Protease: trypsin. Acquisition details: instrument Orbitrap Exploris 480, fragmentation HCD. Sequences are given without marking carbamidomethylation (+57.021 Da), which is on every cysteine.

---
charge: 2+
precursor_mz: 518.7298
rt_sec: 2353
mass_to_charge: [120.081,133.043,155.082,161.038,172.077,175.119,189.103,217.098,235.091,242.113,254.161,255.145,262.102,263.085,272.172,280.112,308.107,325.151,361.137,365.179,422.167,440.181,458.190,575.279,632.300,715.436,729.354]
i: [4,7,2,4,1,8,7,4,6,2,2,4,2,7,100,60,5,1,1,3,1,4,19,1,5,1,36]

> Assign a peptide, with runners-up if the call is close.
CFPGSTDPR
Confidence in the match: high
Other candidates: none

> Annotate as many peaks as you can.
[(175.12, "y1"), (272.17, "y2"), (575.28, "y5"), (632.30, "y6"), (729.35, "y7"), (365.18, "y7(2+)"), (308.11, "b2"), (254.16, "y2-H2O"), (255.15, "y2-NH3"), (133.04, "a1"), (280.11, "a2"), (155.08, "int. PG"), (242.11, "int. PGS"), (361.14, "int. GSTD"), (458.19, "int. PGSTD"), (120.08, "immonium F")]

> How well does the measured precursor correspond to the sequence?
Theory gives m/z 518.7295; the error is then +0.6 ppm.

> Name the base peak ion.
The ion y2 gives the peak at m/z 272.172; it corresponds to the last 2 residues (PR), charge 1+.